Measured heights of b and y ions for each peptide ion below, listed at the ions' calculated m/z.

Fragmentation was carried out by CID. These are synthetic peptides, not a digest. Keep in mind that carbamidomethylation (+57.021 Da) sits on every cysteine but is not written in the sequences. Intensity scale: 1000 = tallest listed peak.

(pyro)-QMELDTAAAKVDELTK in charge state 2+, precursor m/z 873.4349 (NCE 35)
- 248.160:20 = y2
- 361.245:100 = y3
- 372.122:250 = b3
- 452.261:30 = y8 2+
- 485.206:260 = b4
- 487.779:90 = y9 2+
- 490.287:360 = y4
- 523.298:80 = y10 2+
- 571.282:30 = b11 2+
- 573.822:950 = y11 2+
- 600.233:150 = b5
- 605.314:340 = y5
- 628.795:40 = b12 2+
- 631.335:240 = y12 2+
- 687.877:280 = y13 2+
- 693.316:70 = b13 2+
- 701.281:460 = b6
- 704.383:590 = y6
- 749.858:50 = b14 2+
- 752.399:280 = y14 2+
- 772.318:170 = b7
- 800.382:170 = b15 2+
- 817.919:80 = y15 2+
- 832.477:600 = y7
- 843.355:390 = b8
- 903.515:820 = y8
- 914.392:120 = b9
- 974.552:1000 = y9
- 1042.487:40 = b10
- 1045.589:570 = y10
- 1141.556:220 = b11
- 1146.636:510 = y11
- 1256.583:520 = b12
- 1261.663:360 = y12
- 1374.747:30 = y13
- 1385.625:170 = b13
- 1498.709:30 = b14
- 1599.757:80 = b15

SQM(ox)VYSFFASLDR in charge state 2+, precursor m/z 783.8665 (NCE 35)
- 290.146:51 = y2
- 363.133:152 = b3
- 403.230:101 = y3
- 462.202:203 = b4
- 490.262:443 = y4
- 553.269:25 = y9 2+
- 561.299:392 = y5
- 602.803:25 = y10 2+
- 625.265:266 = b5
- 676.321:519 = y11 2+
- 708.367:937 = y6
- 712.297:114 = b6
- 740.350:139 = y12 2+
- 855.436:342 = y7
- 859.365:127 = b7
- 942.468:886 = y8
- 1006.434:114 = b8
- 1077.471:203 = b9
- 1105.531:1000 = y9
- 1164.503:63 = b10
- 1204.600:354 = y10
- 1277.587:38 = b11
- 1351.635:316 = y11
- 1392.614:38 = b12

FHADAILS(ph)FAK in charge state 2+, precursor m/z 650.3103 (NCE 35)
- 218.150:10 = y2
- 271.622:20 = b5 2+
- 285.135:1000 = b2
- 356.172:230 = b3
- 365.218:90 = y3
- 379.696:20 = y6 2+
- 415.215:20 = y7 2+
- 468.205:90 = b8 2+
- 471.199:140 = b4
- 508.247:40 = y9 2+
- 532.217:230 = y4
- 542.236:280 = b5
- 576.776:300 = y10 2+
- 655.320:80 = b6
- 758.385:70 = y6
- 768.404:200 = b7
- 829.422:170 = y7
- 935.402:30 = b8
- 944.449:240 = y8
- 1015.486:750 = y9
- 1082.471:20 = b9
- 1152.545:40 = y10
- 1153.508:80 = b10

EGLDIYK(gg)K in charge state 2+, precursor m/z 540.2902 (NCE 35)
- 187.071:20 = b2
- 300.155:20 = b3
- 389.251:200 = y2
- 390.716:30 = y5 2+
- 415.182:50 = b4
- 447.258:70 = y6 2+
- 475.769:50 = y7 2+
- 528.266:40 = b5
- 552.314:1000 = y3
- 665.398:270 = y4
- 691.330:20 = b6
- 780.425:220 = y5
- 893.509:20 = y6
- 933.468:50 = b7

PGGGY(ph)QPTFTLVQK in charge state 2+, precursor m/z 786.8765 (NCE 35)
- 269.124:20 = b4
- 275.171:70 = y2
- 374.240:130 = y3
- 487.324:130 = y4
- 512.154:200 = b5
- 588.372:280 = y5
- 640.213:440 = b6
- 652.818:10 = y10 2+
- 681.329:10 = y11 2+
- 709.839:40 = y12 2+
- 735.440:170 = y6
- 737.265:100 = b7
- 738.350:90 = y13 2+
- 836.488:60 = y7
- 838.313:60 = b8
- 933.540:1000 = y8
- 985.382:130 = b9
- 1061.599:100 = y9
- 1086.429:60 = b10
- 1199.513:100 = b11
- 1298.582:220 = b12
- 1304.629:40 = y10
- 1361.650:50 = y11
- 1418.672:30 = y12
- 1426.640:70 = b13
- 1475.693:20 = y13

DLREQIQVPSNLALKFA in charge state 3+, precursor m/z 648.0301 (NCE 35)
- 237.123:100 = y2
- 365.218:170 = y3
- 378.206:20 = b6 2+
- 385.219:20 = b3
- 442.235:170 = b7 2+
- 478.302:70 = y4
- 480.779:340 = y9 2+
- 491.769:640 = b8 2+
- 530.313:50 = y10 2+
- 540.296:20 = b9 2+
- 549.340:90 = y5
- 583.812:20 = b10 2+
- 594.343:40 = y11 2+
- 662.424:20 = y6
- 697.375:190 = b12 2+
- 732.894:170 = b13 2+
- 755.405:50 = b6
- 776.466:20 = y7
- 789.436:860 = b14 2+
- 853.483:1000 = b15 2+
- 857.486:20 = y15 2+
- 863.499:20 = y8
- 883.463:100 = b7
- 927.018:180 = b16 2+
- 960.551:410 = y9
- 982.532:310 = b8
- 1059.620:40 = y10

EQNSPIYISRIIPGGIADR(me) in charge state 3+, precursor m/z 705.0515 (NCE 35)
- 258.108:20 = b2
- 350.193:260 = y7 2+
- 372.151:10 = b3
- 375.199:20 = y3
- 406.735:20 = y8 2+
- 459.183:20 = b4
- 488.283:10 = y4
- 541.327:50 = y10 2+
- 545.304:50 = y5
- 584.844:110 = y11 2+
- 594.804:20 = b10 2+
- 602.326:70 = y6
- 641.385:80 = y12 2+
- 651.346:200 = b11 2+
- 669.320:30 = b6
- 699.378:1000 = y7
- 722.917:130 = y13 2+
- 756.414:20 = b13 2+
- 779.459:10 = y14 2+
- 812.462:60 = y8
- 813.436:40 = b15 2+
- 827.986:410 = y15 2+
- 871.502:60 = y16 2+
- 905.497:10 = b17 2+
- 925.547:10 = y9
- 928.523:320 = y17 2+
- 945.468:20 = b8
- 963.010:20 = b18 2+
- 1414.769:30 = b12

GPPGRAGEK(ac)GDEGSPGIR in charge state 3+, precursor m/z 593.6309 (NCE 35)
- 442.277:80 = y4
- 446.735:50 = b9 2+
- 465.257:20 = b5
- 475.246:20 = b10 2+
- 529.309:60 = y5
- 532.760:100 = b11 2+
- 536.294:20 = b6
- 586.331:110 = y6
- 625.792:20 = b13 2+
- 657.818:20 = y13 2+
- 669.308:50 = b14 2+
- 715.373:70 = y7
- 722.358:20 = b8
- 764.379:80 = y15 2+
- 802.887:20 = b17 2+
- 812.906:1000 = y16 2+
- 830.400:30 = y8
- 887.422:50 = y9
- 892.464:20 = b9

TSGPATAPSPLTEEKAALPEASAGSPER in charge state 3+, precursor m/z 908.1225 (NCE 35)
- 500.738:40 = y10 2+
- 515.246:10 = b6
- 545.268:20 = y5
- 557.280:10 = y11 2+
- 586.283:30 = b7
- 616.305:10 = y6
- 703.337:20 = y7
- 756.886:20 = y15 2+
- 770.368:20 = b9
- 774.374:30 = y8
- 805.407:20 = b17 2+
- 821.408:10 = y16 2+
- 861.949:80 = b18 2+
- 871.931:20 = y17 2+
- 977.000:40 = y19 2+
- 1000.469:310 = y10
- 1020.516:20 = y20 2+
- 1069.042:1000 = y21 2+
- 1104.561:400 = y22 2+
- 1113.553:50 = y11
- 1155.085:190 = y23 2+
- 1184.591:20 = y12
- 1190.603:30 = y24 2+
- 1239.130:10 = y25 2+
- 1255.628:20 = y13
- 1267.640:30 = y26 2+

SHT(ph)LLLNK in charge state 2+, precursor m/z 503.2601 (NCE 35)
- 147.113:70 = y1
- 225.098:1000 = b2
- 244.166:180 = y4 2+
- 260.102:30 = b4 2+
- 261.156:390 = y2
- 373.186:70 = b6 2+
- 374.240:880 = y3
- 391.215:20 = y6 2+
- 406.112:160 = b3
- 459.744:670 = y7 2+
- 487.324:580 = y4
- 519.196:180 = b4
- 600.408:640 = y5
- 632.280:710 = b5
- 745.364:400 = b6
- 781.422:690 = y6
- 859.407:260 = b7

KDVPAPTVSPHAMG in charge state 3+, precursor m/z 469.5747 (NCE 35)
- 207.080:118 = y2
- 278.117:59 = y3
- 300.134:88 = y6 2+
- 304.674:29 = b6 2+
- 343.198:147 = b3
- 349.668:88 = y7 2+
- 355.198:118 = b7 2+
- 404.732:206 = b8 2+
- 415.176:88 = y4
- 440.250:1000 = b4
- 448.718:471 = y9 2+
- 511.287:618 = b5
- 512.229:382 = y5
- 532.763:29 = y11 2+
- 582.298:59 = y12 2+
- 599.261:618 = y6
- 608.340:59 = b6
- 639.811:118 = y13 2+
- 666.342:177 = b13 2+
- 698.329:88 = y7
- 709.388:88 = b7
- 799.377:29 = y8
- 808.456:59 = b8

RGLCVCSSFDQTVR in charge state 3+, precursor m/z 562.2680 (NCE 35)
- 175.119:40 = y1
- 244.126:40 = b4 2+
- 252.150:20 = y4 2+
- 274.187:40 = y2
- 293.660:50 = b5 2+
- 309.664:50 = y5 2+
- 373.675:170 = b6 2+
- 375.235:120 = y3
- 383.198:70 = y6 2+
- 417.191:70 = b7 2+
- 426.714:80 = y7 2+
- 460.707:170 = b8 2+
- 470.230:80 = y8 2+
- 487.245:100 = b4
- 503.294:80 = y4
- 534.242:230 = b9 2+
- 550.245:1000 = y9 2+
- 586.313:80 = b5
- 591.755:160 = b10 2+
- 599.780:20 = y10 2+
- 618.321:260 = y5
- 655.784:130 = b11 2+
- 679.795:10 = y11 2+
- 706.308:60 = b12 2+
- 746.344:120 = b6
- 755.842:140 = b13 2+
- 764.848:20 = y13 2+
- 765.389:190 = y6
- 833.376:50 = b7
- 852.421:70 = y7
- 920.408:50 = b8
- 939.453:80 = y8
- 1067.476:20 = b9

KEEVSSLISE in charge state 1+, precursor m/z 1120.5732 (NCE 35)
- 387.187:10 = b3
- 486.256:50 = b4
- 573.288:50 = b5
- 660.320:40 = b6
- 734.393:20 = y7
- 773.404:330 = b7
- 886.488:1000 = b8
- 973.520:320 = b9